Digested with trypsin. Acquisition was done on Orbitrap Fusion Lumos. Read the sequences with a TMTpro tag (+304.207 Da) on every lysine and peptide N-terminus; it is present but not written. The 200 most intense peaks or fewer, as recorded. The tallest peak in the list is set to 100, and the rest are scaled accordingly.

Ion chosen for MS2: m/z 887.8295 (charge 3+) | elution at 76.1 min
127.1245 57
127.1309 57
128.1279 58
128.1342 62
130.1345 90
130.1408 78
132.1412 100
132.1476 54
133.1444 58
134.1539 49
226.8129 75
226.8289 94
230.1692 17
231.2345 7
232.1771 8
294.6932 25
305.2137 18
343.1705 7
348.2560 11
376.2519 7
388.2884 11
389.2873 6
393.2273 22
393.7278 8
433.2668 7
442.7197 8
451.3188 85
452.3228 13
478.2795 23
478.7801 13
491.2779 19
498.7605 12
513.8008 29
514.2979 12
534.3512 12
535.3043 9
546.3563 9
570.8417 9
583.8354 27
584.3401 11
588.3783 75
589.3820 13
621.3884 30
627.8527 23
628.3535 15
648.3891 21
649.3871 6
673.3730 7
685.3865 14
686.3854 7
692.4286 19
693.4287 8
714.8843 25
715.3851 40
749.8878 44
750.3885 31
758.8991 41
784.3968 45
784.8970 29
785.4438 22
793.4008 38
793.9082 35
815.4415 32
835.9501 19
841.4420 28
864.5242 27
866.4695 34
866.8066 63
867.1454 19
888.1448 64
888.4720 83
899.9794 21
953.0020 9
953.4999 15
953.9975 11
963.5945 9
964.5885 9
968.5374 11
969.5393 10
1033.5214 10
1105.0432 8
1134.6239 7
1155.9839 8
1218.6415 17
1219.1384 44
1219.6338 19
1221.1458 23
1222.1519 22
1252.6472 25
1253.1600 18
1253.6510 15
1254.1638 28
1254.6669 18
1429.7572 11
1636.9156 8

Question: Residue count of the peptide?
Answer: The peptide is 18 residues long.

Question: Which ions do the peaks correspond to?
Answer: {"451.32": "y1 +K", "588.38": "y2 +H", "294.69": "y2++", "864.52": "y4 +YI", "963.59": "y5 +V", "535.30": "b2 +ET", "648.39": "b3 +I", "785.44": "b4 +H", "393.23": "b4++", "478.28": "b6++ +LG", "513.80": "b7++ +A", "627.85": "b9++ +LD", "749.89": "b11++ +ED", "793.40": "b12++ +S", "784.40": "b12-H2O++", "305.21": "whole tag", "127.12": "reporter", "127.13": "reporter", "128.13": "reporter", "128.13": "reporter", "130.13": "reporter", "130.14": "reporter", "132.14": "reporter", "132.15": "reporter", "133.14": "reporter", "134.15": "reporter", "393.73": "b4++ iso1", "452.32": "y1 iso1", "478.78": "b6++ iso1", "514.30": "b7++ iso1", "589.38": "y2 iso1", "628.35": "b9++ iso1", "649.39": "b3 iso1", "750.39": "b11++ iso1", "784.90": "b12-H2O++ iso1", "793.91": "b12++ iso1"}

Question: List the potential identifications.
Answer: ETIHLGALDEDSIVYIHK
Confidence: 0.99

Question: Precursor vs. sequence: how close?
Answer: Theoretical m/z 887.8296; mass error -0.1 ppm.